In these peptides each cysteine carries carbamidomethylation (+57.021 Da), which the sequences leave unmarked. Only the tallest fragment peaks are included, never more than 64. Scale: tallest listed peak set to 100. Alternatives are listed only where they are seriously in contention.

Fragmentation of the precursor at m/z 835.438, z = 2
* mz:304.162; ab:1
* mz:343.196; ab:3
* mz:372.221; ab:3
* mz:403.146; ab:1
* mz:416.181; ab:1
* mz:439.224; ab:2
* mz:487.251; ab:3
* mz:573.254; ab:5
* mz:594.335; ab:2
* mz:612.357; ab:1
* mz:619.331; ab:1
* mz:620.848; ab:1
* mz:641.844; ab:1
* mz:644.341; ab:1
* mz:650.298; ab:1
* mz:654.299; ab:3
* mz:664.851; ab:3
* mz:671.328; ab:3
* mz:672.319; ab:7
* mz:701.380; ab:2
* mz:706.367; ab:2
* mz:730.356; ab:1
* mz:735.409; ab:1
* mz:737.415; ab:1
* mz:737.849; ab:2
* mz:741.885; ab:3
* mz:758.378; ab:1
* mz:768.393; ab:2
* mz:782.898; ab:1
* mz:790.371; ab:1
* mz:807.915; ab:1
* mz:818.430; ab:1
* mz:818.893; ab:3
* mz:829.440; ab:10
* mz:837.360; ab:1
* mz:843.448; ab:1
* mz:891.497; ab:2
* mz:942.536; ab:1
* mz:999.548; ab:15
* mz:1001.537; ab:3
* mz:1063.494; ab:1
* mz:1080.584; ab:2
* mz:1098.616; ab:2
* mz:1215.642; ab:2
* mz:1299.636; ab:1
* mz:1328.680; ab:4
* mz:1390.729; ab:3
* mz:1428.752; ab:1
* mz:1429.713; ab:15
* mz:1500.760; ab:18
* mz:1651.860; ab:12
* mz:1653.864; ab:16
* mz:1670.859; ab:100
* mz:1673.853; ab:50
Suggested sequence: GIATNDVGIQK(hib)DGAPK, 90%
Monoisotopic mass: 1668.8683 Da | Matched intensity: 17% | Bonds covered: 9 of 15 | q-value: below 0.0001 | Protein: Electron transfer flavoprotein-ubiquinone oxidoreductase, mitochondrial (Etfdh, Q921G7) | Protein positions: 212-227 | Organism: Mus musculus | Neutral mass: 1668.861 Da | Residues whose order the peaks leave open: G1-A3, N5-D6, G13-K16
Ions assigned:
* mz:304.162; ab:1; annotation:none
* mz:343.196; ab:3; annotation:b4
* mz:372.221; ab:3; annotation:y4
* mz:403.146; ab:1; annotation:none
* mz:416.181; ab:1; annotation:none
* mz:439.224; ab:2; annotation:b5-H2O
* mz:487.251; ab:3; annotation:y5
* mz:573.254; ab:5; annotation:none
* mz:594.335; ab:2; annotation:none
* mz:612.357; ab:1; annotation:none
* mz:619.331; ab:1; annotation:none
* mz:620.848; ab:1; annotation:none
* mz:641.844; ab:1; annotation:none
* mz:644.341; ab:1; annotation:none
* mz:650.298; ab:1; annotation:none
* mz:654.299; ab:3; annotation:b7-NH3
* mz:664.851; ab:3; annotation:none
* mz:671.328; ab:3; annotation:b7
* mz:672.319; ab:7; annotation:none
* mz:701.380; ab:2; annotation:y6
* mz:706.367; ab:2; annotation:y13-NH3^2+
* mz:730.356; ab:1; annotation:none
* mz:735.409; ab:1; annotation:none
* mz:737.415; ab:1; annotation:none
* mz:737.849; ab:2; annotation:none
* mz:741.885; ab:3; annotation:y14-NH3^2+
* mz:758.378; ab:1; annotation:none
* mz:768.393; ab:2; annotation:none
* mz:782.898; ab:1; annotation:none
* mz:790.371; ab:1; annotation:none
* mz:807.915; ab:1; annotation:none
* mz:818.430; ab:1; annotation:none
* mz:818.893; ab:3; annotation:none
* mz:829.440; ab:10; annotation:y7
* mz:837.360; ab:1; annotation:none
* mz:843.448; ab:1; annotation:none
* mz:891.497; ab:2; annotation:none
* mz:942.536; ab:1; annotation:y8
* mz:999.548; ab:15; annotation:y9
* mz:1001.537; ab:3; annotation:none
* mz:1063.494; ab:1; annotation:none
* mz:1080.584; ab:2; annotation:y10-H2O
* mz:1098.616; ab:2; annotation:y10
* mz:1215.642; ab:2; annotation:none
* mz:1299.636; ab:1; annotation:none
* mz:1328.680; ab:4; annotation:none
* mz:1390.729; ab:3; annotation:none
* mz:1428.752; ab:1; annotation:y13
* mz:1429.713; ab:15; annotation:none
* mz:1500.760; ab:18; annotation:none
* mz:1651.860; ab:12; annotation:none
* mz:1653.864; ab:16; annotation:none
* mz:1670.859; ab:100; annotation:none
* mz:1673.853; ab:50; annotation:none

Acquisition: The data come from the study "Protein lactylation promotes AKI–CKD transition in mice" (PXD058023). This sample is of Mus musculus origin. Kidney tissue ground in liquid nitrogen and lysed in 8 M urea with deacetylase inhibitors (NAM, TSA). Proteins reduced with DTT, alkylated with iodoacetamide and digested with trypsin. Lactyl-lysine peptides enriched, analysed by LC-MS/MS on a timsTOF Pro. Conditions of this sample: material: kidney. The peptides result from digestion with trypsin. Source instrument: timsTOF Pro. The software merged each recognised isotope cluster into one peak at charge 1.